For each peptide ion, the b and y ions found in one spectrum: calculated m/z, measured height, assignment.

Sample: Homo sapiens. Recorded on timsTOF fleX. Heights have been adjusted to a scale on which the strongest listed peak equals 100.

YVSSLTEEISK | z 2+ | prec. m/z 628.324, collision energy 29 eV
    605.31 (58) y(5)
    651.33 (60) b(6)
    706.36 (28) y(6)
    780.38 (52) b(7)
    819.45 (41) y(7)
    906.48 (63) y(8)
    993.51 (100) y(9)

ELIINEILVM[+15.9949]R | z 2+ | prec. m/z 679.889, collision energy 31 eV
    243.13 (13) b(2)
    356.22 (30) b(3)
    469.30 (34) b(4)
    825.47 (22) b(7)
    890.48 (100) y(7)
    1003.56 (40) y(8)
    1116.64 (16) y(9)
    1184.66 (11) b(10)

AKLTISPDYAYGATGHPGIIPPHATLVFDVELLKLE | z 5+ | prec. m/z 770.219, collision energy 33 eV
    389.24 (67) y(3)
    495.27 (86) b(9) 2+
    502.32 (64) y(4)
    527.36 (38) b(5)
    530.79 (100) b(10) 2+
    612.32 (75) b(11) 2+
    614.39 (45) b(6)
    615.41 (69) y(5)
    676.35 (47) b(13) 2+
    744.45 (67) y(6)
    745.43 (64) y(13) 2+
    826.47 (94) b(8)
    843.52 (31) y(7)
    872.44 (69) b(17) 2+
    911.01 (65) y(16) 2+
    957.49 (58) b(19) 2+
    958.55 (56) y(8)
    989.53 (33) b(9)
    1014.03 (54) b(20) 2+
    1060.57 (23) b(10)
    1062.56 (35) b(21) 2+
    1101.13 (83) y(20) 2+
    1105.61 (52) y(9)
    1204.68 (36) y(10)